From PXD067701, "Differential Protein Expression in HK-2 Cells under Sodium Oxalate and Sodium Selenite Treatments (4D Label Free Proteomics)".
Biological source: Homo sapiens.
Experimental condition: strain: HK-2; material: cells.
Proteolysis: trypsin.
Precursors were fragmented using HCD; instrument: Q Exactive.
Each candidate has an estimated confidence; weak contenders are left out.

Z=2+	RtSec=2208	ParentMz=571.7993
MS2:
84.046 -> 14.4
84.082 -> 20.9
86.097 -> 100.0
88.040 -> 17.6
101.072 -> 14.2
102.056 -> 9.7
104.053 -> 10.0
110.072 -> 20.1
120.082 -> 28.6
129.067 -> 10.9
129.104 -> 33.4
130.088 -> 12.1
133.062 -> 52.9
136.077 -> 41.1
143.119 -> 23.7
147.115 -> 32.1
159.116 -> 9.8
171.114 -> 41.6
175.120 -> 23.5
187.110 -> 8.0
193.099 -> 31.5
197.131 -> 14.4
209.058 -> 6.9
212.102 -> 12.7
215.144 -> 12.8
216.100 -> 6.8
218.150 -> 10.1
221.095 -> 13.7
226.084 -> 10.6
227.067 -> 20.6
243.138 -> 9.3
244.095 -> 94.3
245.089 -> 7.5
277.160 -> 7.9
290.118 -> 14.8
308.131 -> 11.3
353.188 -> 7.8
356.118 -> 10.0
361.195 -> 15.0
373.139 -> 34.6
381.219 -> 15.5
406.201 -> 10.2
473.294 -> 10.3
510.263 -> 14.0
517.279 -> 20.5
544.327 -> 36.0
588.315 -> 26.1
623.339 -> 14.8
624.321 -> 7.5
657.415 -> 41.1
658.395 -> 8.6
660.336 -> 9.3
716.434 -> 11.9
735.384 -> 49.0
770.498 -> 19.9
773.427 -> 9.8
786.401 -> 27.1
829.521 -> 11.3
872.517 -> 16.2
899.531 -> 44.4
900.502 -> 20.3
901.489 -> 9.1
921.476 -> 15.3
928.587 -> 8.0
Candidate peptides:
1. DQLYLEYAK | 0.99
PTMs: none | Molecular formula: C53H79N11O17 | Bond coverage: 7 of 8 | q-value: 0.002 | Source protein: Alpha-actinin-1 (ACTN1, P12814) | Location: 508-516 | Species: Homo sapiens | Neutral mass: 1141.584 Da | Termini: one end was not made by the enzyme | Stretches of unproven order: D1-Q2
Annotation: 86.10 [imm(L/I)]; 244.10 [b2]; 136.08 [imm(Y)]; 129.10 [y1-H2O]; 147.12 [y1]; 786.40 [y6]; 84.08 [imm(K-NH3)]; 227.07 [b2-NH3]; 88.04 [a1]; 381.22 [y3]; 623.34 [y5]; 84.05 [imm(E-H2O)]; 101.07 [imm(Q)]; 510.26 [y4]; 130.09 [y1-NH3]; 226.08 [b2-H2O]; 406.20 [internal YLE]; 218.15 [y2]; 102.06 [imm(E)]; 216.10 [a2]